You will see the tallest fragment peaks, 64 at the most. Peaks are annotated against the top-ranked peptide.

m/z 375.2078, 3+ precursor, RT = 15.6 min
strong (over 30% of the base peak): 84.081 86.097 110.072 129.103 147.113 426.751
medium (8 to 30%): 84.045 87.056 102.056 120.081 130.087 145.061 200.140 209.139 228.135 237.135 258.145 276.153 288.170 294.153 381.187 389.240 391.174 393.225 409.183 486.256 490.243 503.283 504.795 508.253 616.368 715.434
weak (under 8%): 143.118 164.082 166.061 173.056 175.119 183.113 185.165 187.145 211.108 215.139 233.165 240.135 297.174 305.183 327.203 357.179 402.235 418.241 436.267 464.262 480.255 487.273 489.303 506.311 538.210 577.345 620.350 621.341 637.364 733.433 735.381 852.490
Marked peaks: 84.05 -> immonium E-H2O, 84.08 -> immonium K-NH3, 86.10 -> immonium L/I, 87.06 -> immonium N, 102.06 -> immonium E, 110.07 -> immonium H, 129.10 -> y(1)-H2O, 130.09 -> y(1)-NH3, 145.06 -> a(2), 147.11 -> y(1), 173.06 -> b(2), 200.14 -> internal IN-CO, 209.14 -> internal VH-CO, 228.14 -> internal IN, 237.14 -> internal VH, 258.15 -> y(2)-H2O, 276.15 -> y(2), 327.20 -> internal VIN, 357.18 -> internal NLE, 381.19 -> a(4), 389.24 -> y(3), 391.17 -> b(4)-H2O, 393.23 -> internal GVHV, 409.18 -> b(4), 418.24 -> y(7)-NH3 2+, 426.75 -> y(7) 2+, 464.26 -> internal HVIN, 480.26 -> b(9)-H2O 2+, 486.26 -> y(4)-NH3, 490.24 -> b(5)-H2O, 503.28 -> y(4), 504.80 -> y(9) 2+, 508.25 -> b(5), 616.37 -> y(5), 621.34 -> b(6), 715.43 -> y(6), 735.38 -> b(7), 852.49 -> y(7)
Putative peptide: N(deam)GVHVINLEK - very strong
Elemental formula: C49H82N14O16 | Error: -1.6 ppm | Precursor neutral mass: 1122.602 Da

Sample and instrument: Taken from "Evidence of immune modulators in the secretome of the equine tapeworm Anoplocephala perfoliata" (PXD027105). The proteins were cleaved with trypsin. Instrument of acquisition: Q Exactive HF.